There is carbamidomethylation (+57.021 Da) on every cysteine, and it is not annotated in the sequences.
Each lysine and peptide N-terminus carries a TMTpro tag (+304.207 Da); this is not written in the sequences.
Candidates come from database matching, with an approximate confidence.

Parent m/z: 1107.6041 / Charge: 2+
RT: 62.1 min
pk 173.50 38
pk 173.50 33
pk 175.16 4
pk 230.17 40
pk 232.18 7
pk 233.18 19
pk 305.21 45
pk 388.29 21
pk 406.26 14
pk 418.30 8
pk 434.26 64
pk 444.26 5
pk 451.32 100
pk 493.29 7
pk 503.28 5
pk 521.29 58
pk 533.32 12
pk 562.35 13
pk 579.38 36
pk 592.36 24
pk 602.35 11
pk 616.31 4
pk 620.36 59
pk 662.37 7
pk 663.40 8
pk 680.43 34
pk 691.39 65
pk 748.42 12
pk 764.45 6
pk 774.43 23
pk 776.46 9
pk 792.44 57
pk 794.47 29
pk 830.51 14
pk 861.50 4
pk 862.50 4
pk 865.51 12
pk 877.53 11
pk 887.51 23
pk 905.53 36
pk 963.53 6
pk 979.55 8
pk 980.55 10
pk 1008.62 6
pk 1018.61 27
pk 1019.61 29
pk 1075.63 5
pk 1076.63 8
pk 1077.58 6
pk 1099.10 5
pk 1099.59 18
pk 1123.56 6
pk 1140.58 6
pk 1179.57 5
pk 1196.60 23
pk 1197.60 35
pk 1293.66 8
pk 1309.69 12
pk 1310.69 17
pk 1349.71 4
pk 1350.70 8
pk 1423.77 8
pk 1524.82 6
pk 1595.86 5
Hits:
1. ESVATLLGCNANTQK: near certain, 99%
Monoisotopic mass: 2213.1971 Da
Explained intensity: 73%
Cleavages seen: 14 of 14
Protein's organism: Rattus norvegicus
Neutral mass: 2213.194 Da
Order not shown by the fragments: none
Explained peaks: 451.32 [y1] | 691.39 [b4] | 434.26 [b1] | 620.36 [b3] | 521.29 [b2] | 792.44 [b5] | 305.21 [intact tag] | 905.53 [b6] | 579.38 [y2] | 1197.60 [y8 isotope] | 680.43 [y3] | 794.47 [y4] | 1019.61 [b7 isotope] | 1018.61 [b7] | 592.36 [a3] | 887.51 [b6-H2O] | 1196.60 [y8] | 774.43 [b5-H2O] | 1310.69 [y9 isotope] | 406.26 [a1] | 562.35 [y2-NH3] | 865.51 [y5] | 1309.69 [y9] | 877.53 [a6] | 602.35 [b3-H2O] | 776.46 [y4-H2O] | 979.55 [y6] | 663.40 [y3-NH3] | 493.29 [a2] | 764.45 [a5] | 1075.63 [b8] | 1179.57 [y8-NH3] | 1099.10 [prec-NH3²⁺] | 503.28 [b2-H2O] | 1349.71 [b10]

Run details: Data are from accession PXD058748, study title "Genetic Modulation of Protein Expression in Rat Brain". The biological material was derived from Rattus norvegicus. Experimental condition: material: whole brain. The digesting enzyme was trypsin. The spectra come from Orbitrap Fusion, and fragmentation was by HCD.